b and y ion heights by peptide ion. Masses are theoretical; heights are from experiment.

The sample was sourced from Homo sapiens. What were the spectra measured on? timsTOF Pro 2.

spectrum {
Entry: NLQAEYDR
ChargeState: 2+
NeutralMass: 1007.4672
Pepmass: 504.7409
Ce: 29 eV
• 781.348   999 [y6]
• 653.289   696 [y5]
• 582.252   287 [y4]
• 356.193   195 [b3]
• 453.209   195 [y3]
• 290.146   188 [y2]
• 228.134   179 [b2]
• 894.432   35 [y7]
}

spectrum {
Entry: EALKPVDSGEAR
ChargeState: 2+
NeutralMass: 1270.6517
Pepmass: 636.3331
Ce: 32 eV
• 830.400   999 [y8]
• 753.414   671 [b7]
• 958.495   599 [y9]
• 634.279   519 [y6]
• 246.156   431 [y2]
• 314.171   320 [b3]
• 442.266   224 [b4]
• 1026.510   216 [b10]
• 519.252   192 [y5]
• 733.348   192 [y7]
• 897.468   80 [b9]
}

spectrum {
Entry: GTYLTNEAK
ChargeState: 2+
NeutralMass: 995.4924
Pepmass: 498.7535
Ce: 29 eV
• 562.283   999 [y5]
• 838.430   727 [y7]
• 675.367   663 [y6]
• 322.140   331 [b3]
• 536.271   331 [b5]
• 461.235   276 [y4]
}

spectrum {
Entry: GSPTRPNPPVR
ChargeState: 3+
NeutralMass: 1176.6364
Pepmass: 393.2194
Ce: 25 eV
• 517.299   999 [y9++]
• 468.772   471 [y8++]
• 468.293   160 [y4]
• 679.389   156 [y6]
• 343.161   120 [b4]
• 560.815   119 [y10++]
• 418.248   100 [y7++]
• 274.187   76 [y2]
• 835.490   76 [y7]
• 340.198   73 [y6++]
• 371.240   50 [y3]
• 936.537   33 [y8]
• 710.358   30 [b7]
}

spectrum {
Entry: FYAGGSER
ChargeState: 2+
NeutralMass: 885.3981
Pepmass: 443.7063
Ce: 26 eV
• 576.274   999 [y6]
• 505.237   577 [y5]
• 304.162   207 [y2]
• 311.139   122 [b2]
• 739.337   79 [y7]
• 448.215   32 [y4]
}